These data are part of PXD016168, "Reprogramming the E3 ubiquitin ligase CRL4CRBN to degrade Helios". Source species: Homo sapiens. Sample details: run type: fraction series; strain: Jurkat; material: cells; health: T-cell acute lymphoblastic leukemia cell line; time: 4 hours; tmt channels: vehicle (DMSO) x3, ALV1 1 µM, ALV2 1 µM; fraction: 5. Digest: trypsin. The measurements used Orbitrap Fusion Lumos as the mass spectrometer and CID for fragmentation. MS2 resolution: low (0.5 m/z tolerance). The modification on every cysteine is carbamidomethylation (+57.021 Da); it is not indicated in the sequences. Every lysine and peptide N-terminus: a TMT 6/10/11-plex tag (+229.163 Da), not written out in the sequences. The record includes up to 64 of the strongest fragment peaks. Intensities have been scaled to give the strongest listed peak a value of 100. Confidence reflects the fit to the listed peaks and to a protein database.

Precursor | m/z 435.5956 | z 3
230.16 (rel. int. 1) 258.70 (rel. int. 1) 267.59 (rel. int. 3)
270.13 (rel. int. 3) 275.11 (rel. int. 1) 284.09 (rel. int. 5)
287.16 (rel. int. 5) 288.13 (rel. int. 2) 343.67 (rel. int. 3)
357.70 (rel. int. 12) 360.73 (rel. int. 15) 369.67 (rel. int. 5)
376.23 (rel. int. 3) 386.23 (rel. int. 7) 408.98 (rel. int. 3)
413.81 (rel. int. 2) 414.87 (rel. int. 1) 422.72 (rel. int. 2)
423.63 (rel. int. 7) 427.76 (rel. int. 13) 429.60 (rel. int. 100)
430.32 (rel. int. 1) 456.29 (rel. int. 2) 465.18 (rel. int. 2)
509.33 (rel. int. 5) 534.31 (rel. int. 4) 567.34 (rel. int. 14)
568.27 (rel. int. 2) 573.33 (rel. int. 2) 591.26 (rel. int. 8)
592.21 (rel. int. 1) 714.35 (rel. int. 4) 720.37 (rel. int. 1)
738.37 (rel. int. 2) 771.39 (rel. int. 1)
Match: HSLFGTGK, probability 0.95
PTMs: only the fixed ones
Formula: C54[13C]8H99N13[15N]2O15
Calculated monoisotopic mass: 1303.7654 Da
Precursor error: -0.3 ppm
Bonds covered: 4 of 7
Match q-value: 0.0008
Protein match: Bifunctional 3'-5' exonuclease/ATP-dependent helicase WRN (WRN, Q14191)
Position in protein: 1001-1008
Measured neutral mass: 1303.765 Da
Assignments: 267.59 is y3^2, 284.09 is b3^2, 287.16 is y4-18^2, 357.70 is b4^2, 360.73 is y5-18^2, 369.67 is y5^2, 376.23 is y1, 386.23 is b5^2, 427.76 is b6-18^2, 429.60 is precursor-18^3, 456.29 is b7-18^2, 534.31 is y3, 567.34 is b3, 568.27 is b3 iso1, 591.26 is y4, 592.21 is y4 iso1, 714.35 is b4, 738.37 is y5, 771.39 is b5